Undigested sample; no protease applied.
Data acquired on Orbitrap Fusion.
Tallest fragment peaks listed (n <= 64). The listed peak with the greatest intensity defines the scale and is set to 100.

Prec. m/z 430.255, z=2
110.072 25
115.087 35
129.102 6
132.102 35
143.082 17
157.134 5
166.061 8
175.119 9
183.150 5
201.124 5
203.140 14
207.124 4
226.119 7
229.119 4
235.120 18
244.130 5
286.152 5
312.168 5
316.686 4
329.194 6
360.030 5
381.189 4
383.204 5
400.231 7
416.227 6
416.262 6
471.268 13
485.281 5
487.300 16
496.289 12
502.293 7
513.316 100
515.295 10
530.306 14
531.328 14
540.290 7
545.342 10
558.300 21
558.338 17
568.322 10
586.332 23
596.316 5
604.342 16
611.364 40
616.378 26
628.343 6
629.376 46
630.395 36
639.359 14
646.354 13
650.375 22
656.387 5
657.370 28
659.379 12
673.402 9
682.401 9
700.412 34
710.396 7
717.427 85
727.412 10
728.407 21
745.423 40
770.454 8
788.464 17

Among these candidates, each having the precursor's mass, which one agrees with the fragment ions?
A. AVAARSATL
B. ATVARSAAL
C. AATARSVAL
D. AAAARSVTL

C
b and y ions that find a matching peak: 3 for A, 7 for B, 12 for C and 5 for D.

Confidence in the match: confident
Assigned peaks: 132.10 y1, 203.14 y2, 545.34 y5, 616.38 y6, 717.43 y7, 788.46 y8, 143.08 b2, 244.13 b3, 471.27 b5, 558.30 b6, 657.37 b7, 728.41 b8, 770.45 y8-H2O, 226.12 b3-H2O, 540.29 b6-H2O, 639.36 b7-H2O, 710.40 b8-H2O, 115.09 a2, 530.31 a6, 629.38 a7, 700.41 a8, 329.19 TAR internal, 400.23 ATAR internal, 416.23 TARS internal